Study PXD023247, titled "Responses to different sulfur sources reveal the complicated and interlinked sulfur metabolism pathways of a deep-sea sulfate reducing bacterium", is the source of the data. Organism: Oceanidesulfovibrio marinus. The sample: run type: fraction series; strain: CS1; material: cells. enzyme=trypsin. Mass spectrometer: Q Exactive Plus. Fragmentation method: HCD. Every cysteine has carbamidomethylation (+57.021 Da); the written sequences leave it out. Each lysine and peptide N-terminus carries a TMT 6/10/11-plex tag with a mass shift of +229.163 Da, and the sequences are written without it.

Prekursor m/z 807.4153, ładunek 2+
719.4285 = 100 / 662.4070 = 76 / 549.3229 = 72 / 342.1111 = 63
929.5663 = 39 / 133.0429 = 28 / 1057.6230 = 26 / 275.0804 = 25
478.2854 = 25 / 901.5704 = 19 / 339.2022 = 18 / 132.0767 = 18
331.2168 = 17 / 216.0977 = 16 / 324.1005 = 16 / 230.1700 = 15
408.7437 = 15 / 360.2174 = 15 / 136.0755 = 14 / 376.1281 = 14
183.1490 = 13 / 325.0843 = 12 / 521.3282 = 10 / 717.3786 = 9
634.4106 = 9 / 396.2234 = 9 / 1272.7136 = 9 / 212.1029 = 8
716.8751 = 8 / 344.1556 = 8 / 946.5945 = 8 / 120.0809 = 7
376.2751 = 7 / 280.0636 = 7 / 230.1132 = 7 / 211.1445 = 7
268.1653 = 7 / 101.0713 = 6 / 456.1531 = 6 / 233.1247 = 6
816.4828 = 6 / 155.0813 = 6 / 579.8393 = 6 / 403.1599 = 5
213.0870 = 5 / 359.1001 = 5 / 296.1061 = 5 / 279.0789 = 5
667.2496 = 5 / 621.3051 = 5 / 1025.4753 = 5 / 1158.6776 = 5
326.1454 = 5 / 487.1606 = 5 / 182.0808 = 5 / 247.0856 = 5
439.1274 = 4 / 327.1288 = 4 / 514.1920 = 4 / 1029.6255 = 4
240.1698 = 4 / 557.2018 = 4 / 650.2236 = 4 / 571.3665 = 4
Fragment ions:
y1 +Y	182.0808
y2 +C	342.1111
y3 +N	456.1531
y4 +T	557.2018
b1 +T	331.2168
b2 +F	478.2854
b3 +A	549.3229
b4 +L	662.4070
b5 +G	719.4285
b6 +P	816.4828
b7 +L	929.5663
b8 +Q	1057.6230
b9 +T	1158.6776
b10 +N	1272.7136
y2-H2O	324.1005
y3-NH3	439.1274
y5-H2O	667.2496
a3	521.3282
a4	634.4106
a7	901.5704
a8	1029.6255
internal GP	155.0813
internal PL-CO	183.1490
internal PL	211.1445
internal QT-H2O	212.1029
internal TN	216.0977
internal QT	230.1132
internal NC-CO	247.0856
internal LGP	268.1653
internal NC	275.0804
internal QTN-H2O	326.1454
internal PLQ	339.2022
internal QTN	344.1556
internal TNC	376.1281
internal GPLQ	396.2234
imm(Q)	101.0713
imm(F)	120.0809
imm(C(cam))	133.0429
imm(Y)	136.0755
whole tag	230.1700
Putative IDs:
1. TFALGPLQTNCY - very high
Calculated monoisotopic mass: 1612.8122 Da
Matched intensity: 81%